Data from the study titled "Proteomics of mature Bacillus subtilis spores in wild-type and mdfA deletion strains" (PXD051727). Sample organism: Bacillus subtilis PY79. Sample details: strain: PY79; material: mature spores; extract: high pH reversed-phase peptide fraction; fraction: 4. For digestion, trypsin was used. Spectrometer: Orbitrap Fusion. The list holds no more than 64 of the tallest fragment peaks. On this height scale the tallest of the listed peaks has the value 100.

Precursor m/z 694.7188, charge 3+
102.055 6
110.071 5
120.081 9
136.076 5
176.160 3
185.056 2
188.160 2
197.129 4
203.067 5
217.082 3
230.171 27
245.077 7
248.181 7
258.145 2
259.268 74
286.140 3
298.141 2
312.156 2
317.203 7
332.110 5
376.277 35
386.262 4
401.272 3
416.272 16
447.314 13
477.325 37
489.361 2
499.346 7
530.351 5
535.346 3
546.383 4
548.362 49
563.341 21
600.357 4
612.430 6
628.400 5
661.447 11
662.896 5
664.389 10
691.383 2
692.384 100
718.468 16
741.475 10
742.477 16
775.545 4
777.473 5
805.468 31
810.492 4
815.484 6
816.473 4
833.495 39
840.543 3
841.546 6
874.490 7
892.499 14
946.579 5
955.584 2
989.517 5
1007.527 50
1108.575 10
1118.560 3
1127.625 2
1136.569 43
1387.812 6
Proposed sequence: [+229.1629]-SVFEISDEIN[+0.9840]GLATK[+229.1629]
Confidence in the match: 99%
Modifications: a TMT 6/10/11-plex tag on the N-terminus, deamidation on N10 and a TMT 6/10/11-plex tag on K15
Elemental formula: C87[13C]8H154N18[15N]2O31
Share of listed intensity explained: 74%
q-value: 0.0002
Protein's organism: Bacillus subtilis
Measured neutral mass: 2081.135 Da
Annotation:
E immonium	102.06
F immonium	120.08
int. SD-H2O	185.06
int. SD	203.07
int. DE-CO	217.08
cleaved tag	230.17
int. DE	245.08
int. IN[+0.9840]G	286.14
b1+	317.20
int. SDE	332.11
y1+	376.28
b2+	416.27
y2+	477.33
y3-H2O+	530.35
a3+	535.35
y3+	548.36
b3+	563.34
y4+	661.45
a4+	664.39
b4+	692.38
y5+	718.47
a5+	777.47
b5+	805.47
y6-H2O+	815.48
y6-NH3+	816.47
y6+	833.50
b6-H2O+	874.49
b6+	892.50
y7+	946.58
b7-H2O+	989.52
b7+	1007.53
a8+	1108.58
b8-H2O+	1118.56
b8+	1136.57